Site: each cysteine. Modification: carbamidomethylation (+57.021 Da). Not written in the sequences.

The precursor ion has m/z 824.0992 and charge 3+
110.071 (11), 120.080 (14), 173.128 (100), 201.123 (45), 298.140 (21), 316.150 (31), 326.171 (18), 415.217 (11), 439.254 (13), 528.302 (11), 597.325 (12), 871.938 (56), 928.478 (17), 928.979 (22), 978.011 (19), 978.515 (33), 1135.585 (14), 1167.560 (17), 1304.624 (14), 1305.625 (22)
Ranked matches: {"TVDSLVIPDLLHTETGTVEFAGR": "45%", "TVDSLVLPDLLHTETGTVEFAGR": "45%"}
These differ only by I and L, which have the same mass.
Observed mass: 2469.276 Da
Peak labels (first sequence): a2+ 173.128; y16++ 871.938; b2+ 201.123; y18++ 13C 978.515; b3+ 316.150; y17++ 13C 928.979; y12+ 13C 1305.625; b3-H2O+ 298.140; y18++ 978.011; int(IPD) 326.171; y17++ 928.478; y11+ 1167.560; y12+ 1304.624; y21++ 1135.585; imm. F 120.080; int(IPDL) 439.254; b6-H2O+ 597.325; int(VDSL) 415.217; imm. H 110.071

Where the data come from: Digestion enzyme: trypsin. Data acquired on Orbitrap Astral.